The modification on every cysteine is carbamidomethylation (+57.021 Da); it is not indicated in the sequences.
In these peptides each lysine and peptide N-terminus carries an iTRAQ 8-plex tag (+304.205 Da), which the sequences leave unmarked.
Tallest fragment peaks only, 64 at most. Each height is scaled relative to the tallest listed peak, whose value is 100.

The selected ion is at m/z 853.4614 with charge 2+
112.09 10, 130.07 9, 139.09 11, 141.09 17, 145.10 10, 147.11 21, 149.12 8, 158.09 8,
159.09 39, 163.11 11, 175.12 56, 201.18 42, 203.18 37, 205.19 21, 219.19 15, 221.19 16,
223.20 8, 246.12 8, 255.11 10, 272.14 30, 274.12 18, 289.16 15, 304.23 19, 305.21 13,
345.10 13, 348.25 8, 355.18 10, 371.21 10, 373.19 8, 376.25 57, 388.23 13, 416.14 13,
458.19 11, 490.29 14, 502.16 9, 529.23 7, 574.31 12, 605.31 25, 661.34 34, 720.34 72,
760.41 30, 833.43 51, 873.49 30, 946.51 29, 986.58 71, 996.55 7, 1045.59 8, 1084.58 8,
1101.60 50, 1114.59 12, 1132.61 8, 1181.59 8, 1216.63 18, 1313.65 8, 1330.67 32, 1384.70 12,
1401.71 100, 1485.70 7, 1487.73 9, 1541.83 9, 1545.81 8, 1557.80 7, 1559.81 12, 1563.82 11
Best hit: ANDDIIVSWVNR
Est. probability: 99%
Modified residues: only the fixed ones; Formula: C68[13C]7H120N21[15N]O23; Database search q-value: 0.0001; Protein's organism: Capra hircus; Observed mass: 1704.908 Da; Order taken from the database: none
Peak assignments: Imm-R-NH3 = 112.09, y1-NH3 = 158.09, Imm-W = 159.09, y1 = 175.12, int. SW-CO = 246.12, y2-NH3 = 272.14, int. SW = 274.12, y2 = 289.16, int. NDD = 345.10, a1 = 348.25, int. VSW-H2O = 355.18, y3-NH3 = 371.21, int. VSW = 373.19, b1 = 376.25, y3 = 388.23, b2 = 490.29, y4 = 574.31, b3 = 605.31, y5 = 661.34, b4 = 720.34, y6 = 760.41, b5 = 833.43, y7 = 873.49, b6 = 946.51, y8 = 986.58, b7 = 1045.59, y9-NH3 = 1084.58, y9 = 1101.60, b8-H2O = 1114.59, b8 = 1132.61, y10 = 1216.63, y11-NH3 = 1313.65, y11 = 1330.67

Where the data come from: Source species: Capra hircus. The sample was digested using trypsin. Instrument: Q Exactive HF.